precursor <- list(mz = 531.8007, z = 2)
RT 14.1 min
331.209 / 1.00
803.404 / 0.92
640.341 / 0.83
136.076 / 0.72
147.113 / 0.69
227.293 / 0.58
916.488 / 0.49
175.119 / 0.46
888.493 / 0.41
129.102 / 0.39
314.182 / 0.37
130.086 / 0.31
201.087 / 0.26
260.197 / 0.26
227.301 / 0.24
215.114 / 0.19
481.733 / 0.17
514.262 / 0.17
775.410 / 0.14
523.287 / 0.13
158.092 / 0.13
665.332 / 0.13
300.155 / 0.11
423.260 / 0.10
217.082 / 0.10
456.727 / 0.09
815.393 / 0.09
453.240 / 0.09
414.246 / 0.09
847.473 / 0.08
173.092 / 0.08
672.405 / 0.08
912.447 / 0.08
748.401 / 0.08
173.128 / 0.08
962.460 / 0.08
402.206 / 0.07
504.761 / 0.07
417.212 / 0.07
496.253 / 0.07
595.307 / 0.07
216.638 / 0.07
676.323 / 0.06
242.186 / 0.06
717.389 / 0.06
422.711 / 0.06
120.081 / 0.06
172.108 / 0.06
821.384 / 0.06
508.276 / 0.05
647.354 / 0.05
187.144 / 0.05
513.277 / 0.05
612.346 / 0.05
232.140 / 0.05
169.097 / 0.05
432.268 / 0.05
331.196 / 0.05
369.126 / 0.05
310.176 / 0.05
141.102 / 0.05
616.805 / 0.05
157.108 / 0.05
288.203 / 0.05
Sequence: RIGSPEYIK, fairly high, 90%
Mods: none
Elemental formula: C48H79N13O14
Precursor error: -0.1 ppm
Protein: EGF-like repeat and discoidin I-like domain-containing protein 3 (EDIL3, O43854)
Residues: 236-244
Protein's organism: Homo sapiens
Stretches of unproven order: R1-S4, P5-E6
Peak identities: 147.113 y1; 260.197 y2; 423.260 y3; 414.246 b4; 640.341 b6; 803.404 b7; 402.206 b7++; 916.488 b8; 129.102 y1-H2O; 130.086 y1-NH3; 242.186 y2-H2O; 612.346 a6; 775.410 a7; 888.493 a8; 523.287 prec-NH3++; 136.076 imm Y

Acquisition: Derived from Homo sapiens. Digestion of the proteins employed trypsin. Instrument used: Orbitrap Exploris 480. Fragmentation used: HCD.